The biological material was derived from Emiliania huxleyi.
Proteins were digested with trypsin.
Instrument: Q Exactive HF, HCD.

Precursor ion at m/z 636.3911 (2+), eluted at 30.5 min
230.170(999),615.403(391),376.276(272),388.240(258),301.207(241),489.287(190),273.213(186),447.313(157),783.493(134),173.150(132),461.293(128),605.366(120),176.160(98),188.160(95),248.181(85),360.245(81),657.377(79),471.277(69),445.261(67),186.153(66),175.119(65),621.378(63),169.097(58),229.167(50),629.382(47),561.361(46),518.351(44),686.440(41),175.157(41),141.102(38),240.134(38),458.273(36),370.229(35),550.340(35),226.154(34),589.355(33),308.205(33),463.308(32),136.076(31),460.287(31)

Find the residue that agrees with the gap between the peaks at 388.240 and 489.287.
Subtraction gives 101.047, which matches the residue mass of threonine (T) (101.048).

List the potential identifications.
(tmt)-ASTPAPAAK(tmt) [confident]

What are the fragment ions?
141.102 [int PA-CO], 169.097 [int PA], 230.170 [cleaved tag], 240.134 [int APA], 273.213 [a1], 301.207 [b1], 308.205 [y4 2+], 360.245 [a2], 370.229 [b2-H2O], 376.276 [y1], 388.240 [b2], 447.313 [y2], 461.293 [a3], 471.277 [b3-H2O], 489.287 [b3], 518.351 [y3], 615.403 [y4], 629.382 [a5], 657.377 [b5], 686.440 [y5], 783.493 [y6]

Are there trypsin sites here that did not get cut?
No, none.

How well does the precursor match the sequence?
Calculated m/z: 636.3898; error: +2.0 ppm.

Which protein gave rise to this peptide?
Uncharacterized protein (EMIHUDRAFT_463569, R1ENX5), residues 256 to 264; number of other genes with the same peptide: 1.